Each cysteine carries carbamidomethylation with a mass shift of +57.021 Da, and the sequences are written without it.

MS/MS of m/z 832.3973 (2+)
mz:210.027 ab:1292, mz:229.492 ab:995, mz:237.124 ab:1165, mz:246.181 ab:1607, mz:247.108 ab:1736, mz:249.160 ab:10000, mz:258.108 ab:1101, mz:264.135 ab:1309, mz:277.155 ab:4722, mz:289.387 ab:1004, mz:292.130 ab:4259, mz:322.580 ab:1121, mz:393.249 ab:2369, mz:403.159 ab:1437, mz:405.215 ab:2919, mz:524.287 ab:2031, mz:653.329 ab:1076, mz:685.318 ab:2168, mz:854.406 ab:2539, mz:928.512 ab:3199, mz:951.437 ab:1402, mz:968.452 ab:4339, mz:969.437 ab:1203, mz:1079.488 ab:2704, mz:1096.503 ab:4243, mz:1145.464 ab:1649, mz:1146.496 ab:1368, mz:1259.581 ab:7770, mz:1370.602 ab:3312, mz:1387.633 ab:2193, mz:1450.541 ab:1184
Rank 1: LYQYQNNTDMFVK (very high, 99%)
Modified residues: none
Molecular formula: C75H110N18O23S
Intensity explained: 74%
Bonds covered: 8 of 12
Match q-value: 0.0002
What each peak is:
  246.18 y2
  393.25 y3
  524.29 y4
  854.41 y7
  968.45 y8
  1096.50 y9
  1259.58 y10
  1387.63 y11
  277.16 b2
  405.22 b3
  1079.49 y9-NH3
  1370.60 y11-NH3
  685.32 y11-H2O^2
  249.16 a2
  264.14 internal YQ-CO
  292.13 internal YQ

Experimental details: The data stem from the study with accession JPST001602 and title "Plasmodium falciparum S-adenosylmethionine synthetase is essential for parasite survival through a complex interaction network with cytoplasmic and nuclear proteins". Sample conditions: organism: Plasmodium falciparum; strain: NF54; extract: streptavidin pull-down of biotinylated proteins; method: nanoLC-MS/MS Orbitrap Exploris 480 DDA positive mode. Digestion was done with trypsin. Fragmentation = HCD.